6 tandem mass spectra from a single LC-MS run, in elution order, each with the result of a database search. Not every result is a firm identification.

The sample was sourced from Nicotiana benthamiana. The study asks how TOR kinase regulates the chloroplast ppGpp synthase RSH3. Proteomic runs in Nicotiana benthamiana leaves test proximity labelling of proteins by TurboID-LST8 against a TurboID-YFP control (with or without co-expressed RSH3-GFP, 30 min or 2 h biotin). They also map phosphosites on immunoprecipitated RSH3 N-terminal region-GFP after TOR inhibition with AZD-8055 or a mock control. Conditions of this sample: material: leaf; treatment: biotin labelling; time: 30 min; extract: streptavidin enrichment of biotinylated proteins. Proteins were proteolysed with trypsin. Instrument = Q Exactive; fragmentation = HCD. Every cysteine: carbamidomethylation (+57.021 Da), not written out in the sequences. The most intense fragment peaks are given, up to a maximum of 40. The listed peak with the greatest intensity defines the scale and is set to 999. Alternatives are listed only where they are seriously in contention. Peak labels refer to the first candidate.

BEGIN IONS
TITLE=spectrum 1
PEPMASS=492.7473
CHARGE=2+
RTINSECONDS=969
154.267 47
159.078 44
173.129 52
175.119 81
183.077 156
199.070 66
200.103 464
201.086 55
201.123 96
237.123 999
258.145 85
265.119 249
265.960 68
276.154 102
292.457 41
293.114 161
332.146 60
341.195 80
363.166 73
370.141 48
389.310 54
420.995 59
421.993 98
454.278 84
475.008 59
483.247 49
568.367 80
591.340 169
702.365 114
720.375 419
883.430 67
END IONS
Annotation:
- y(2), 276.154
- y(5), 591.340
- y(6), 720.375
- y(7), 883.430
- b(2), 265.119
- y(2)-H2O, 258.145
- y(6)-H2O, 702.365
- a(2), 237.123
- internal YE, 293.114
- internal ETT, 332.146
Plausible peptides:
  TYETTLEK - 85%

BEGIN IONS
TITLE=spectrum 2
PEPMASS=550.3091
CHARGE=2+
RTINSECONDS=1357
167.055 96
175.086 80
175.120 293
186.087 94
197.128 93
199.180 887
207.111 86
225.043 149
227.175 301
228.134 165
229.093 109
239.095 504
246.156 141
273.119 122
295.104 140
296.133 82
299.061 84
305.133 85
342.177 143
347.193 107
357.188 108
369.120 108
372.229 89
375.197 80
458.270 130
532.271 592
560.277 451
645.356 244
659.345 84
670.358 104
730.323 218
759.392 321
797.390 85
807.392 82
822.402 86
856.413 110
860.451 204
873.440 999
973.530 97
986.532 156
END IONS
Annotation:
- y(3), 347.193
- y(5), 532.271
- y(6), 645.356
- y(7), 759.392
- y(8), 873.440
- y(9), 986.532
- b(2), 227.175
- y(8)-NH3, 856.413
- a(2), 199.180
- internal GQ, 186.087
- internal LN, 228.134
- internal NN, 229.093
- internal LNN, 342.177
Plausible peptides:
  LLNNLGQAEK - 98%

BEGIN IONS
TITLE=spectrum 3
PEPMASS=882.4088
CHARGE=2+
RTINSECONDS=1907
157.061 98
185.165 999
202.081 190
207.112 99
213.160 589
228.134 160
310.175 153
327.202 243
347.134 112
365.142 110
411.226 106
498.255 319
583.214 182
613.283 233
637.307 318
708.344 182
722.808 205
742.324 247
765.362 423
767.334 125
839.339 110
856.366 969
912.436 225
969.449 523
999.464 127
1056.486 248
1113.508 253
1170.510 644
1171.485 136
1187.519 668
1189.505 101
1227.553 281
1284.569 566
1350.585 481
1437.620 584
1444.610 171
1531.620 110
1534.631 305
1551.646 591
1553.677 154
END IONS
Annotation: no assignments
Plausible peptides: no reliable match
A peptide near this m/z would explain some peaks: FSSCGGGGGSFGAGGGFGSR/2 at m/z 883.37, with y(7) 637.307, y(8) 708.344, y(9) 765.362, y(10) 912.436, y(11) 999.464, y(12) 1056.486, y(13) 1113.508, y(15) 1227.553, y(16) 1284.569, y(17) 1444.610

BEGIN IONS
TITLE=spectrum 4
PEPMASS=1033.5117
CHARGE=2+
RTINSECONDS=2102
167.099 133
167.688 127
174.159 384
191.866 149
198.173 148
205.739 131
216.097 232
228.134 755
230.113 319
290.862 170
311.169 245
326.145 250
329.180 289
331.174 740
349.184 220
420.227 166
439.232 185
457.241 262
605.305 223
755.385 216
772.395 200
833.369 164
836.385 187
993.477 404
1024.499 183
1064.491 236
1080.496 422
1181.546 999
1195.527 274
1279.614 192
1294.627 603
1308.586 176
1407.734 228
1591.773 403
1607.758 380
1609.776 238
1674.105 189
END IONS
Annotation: no assignments
Plausible peptides: not identified

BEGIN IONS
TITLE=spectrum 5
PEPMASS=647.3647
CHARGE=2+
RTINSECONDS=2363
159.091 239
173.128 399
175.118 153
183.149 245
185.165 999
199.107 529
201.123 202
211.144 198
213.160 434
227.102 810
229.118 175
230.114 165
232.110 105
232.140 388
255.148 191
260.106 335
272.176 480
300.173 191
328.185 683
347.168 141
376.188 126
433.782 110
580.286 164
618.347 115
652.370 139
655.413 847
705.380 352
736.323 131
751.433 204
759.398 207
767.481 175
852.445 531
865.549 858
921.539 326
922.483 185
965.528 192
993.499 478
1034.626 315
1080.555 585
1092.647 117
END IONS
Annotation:
- y(6), 652.370
- y(7), 751.433
- y(9), 921.539
- y(10), 1034.626
- b(2), 260.106
- a(2), 232.110
Plausible peptides:
  VCLGIVAGTYLK - 70%
  VIDLFSSADVVK with an M+1 precursor - 15%
Different peptides fit this precursor.

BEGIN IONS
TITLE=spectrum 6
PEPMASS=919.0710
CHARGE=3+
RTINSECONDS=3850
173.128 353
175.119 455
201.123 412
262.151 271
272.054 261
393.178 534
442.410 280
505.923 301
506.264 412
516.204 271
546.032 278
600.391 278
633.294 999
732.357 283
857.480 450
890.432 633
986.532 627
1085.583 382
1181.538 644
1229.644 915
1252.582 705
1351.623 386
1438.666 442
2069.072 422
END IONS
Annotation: no assignments
Plausible peptides: unassigned